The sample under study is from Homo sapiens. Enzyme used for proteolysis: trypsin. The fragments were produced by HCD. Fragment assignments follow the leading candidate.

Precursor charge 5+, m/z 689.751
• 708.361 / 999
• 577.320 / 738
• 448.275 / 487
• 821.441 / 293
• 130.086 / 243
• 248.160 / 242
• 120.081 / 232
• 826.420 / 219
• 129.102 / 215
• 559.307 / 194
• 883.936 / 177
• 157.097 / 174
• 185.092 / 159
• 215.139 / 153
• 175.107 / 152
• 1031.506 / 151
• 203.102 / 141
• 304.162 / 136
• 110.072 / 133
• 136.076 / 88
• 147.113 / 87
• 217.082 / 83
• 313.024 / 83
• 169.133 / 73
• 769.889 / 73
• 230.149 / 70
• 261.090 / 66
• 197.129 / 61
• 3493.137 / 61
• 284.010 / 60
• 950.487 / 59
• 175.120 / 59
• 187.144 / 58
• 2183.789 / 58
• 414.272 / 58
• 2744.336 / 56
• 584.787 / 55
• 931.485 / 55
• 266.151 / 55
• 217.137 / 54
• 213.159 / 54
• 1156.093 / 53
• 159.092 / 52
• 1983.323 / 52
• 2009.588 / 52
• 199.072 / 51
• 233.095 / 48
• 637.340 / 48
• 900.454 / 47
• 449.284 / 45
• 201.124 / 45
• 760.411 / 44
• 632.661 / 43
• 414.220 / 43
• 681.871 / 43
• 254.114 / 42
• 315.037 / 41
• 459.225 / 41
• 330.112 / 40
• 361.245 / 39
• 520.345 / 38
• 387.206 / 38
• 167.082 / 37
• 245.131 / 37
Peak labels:
147.113 y1
248.160 y2
361.245 y3
448.275 y4
577.320 y5
708.361 y6
821.441 y7
950.487 y8
203.102 b2
1031.506 b9
584.787 b10++
769.889 b13++
826.420 b14++
883.936 b15++
1156.093 b20++
129.102 y1-H2O
130.086 y1-NH3
230.149 y2-H2O
559.307 y5-H2O
185.092 b2-H2O
175.107 a2
187.144 internal-TL-CO
197.129 internal-TL-H2O
199.072 internal-SE-H2O
201.124 internal-IS
215.139 internal-TL
217.082 internal-SE
217.137 internal-IM-CO
233.095 internal-ME-CO
245.131 internal-IM
261.090 internal-ME
110.072 Imm-H
136.076 Imm-Y
Peptide matches:
1) TTSNTLHYIHIEQLDKISESPSEIMESLTK (high, 99%)
Molecular formula: C149H242N38O53S
Theoretical neutral mass: 3443.7130 Da
Bonds covered: 15 of 29
From protein: E3 ubiquitin-protein ligase HUWE1 (HUWE1, Q7Z6Z7)
Position in protein: 216-245
Organism: Homo sapiens
Neutral mass: 3443.719 Da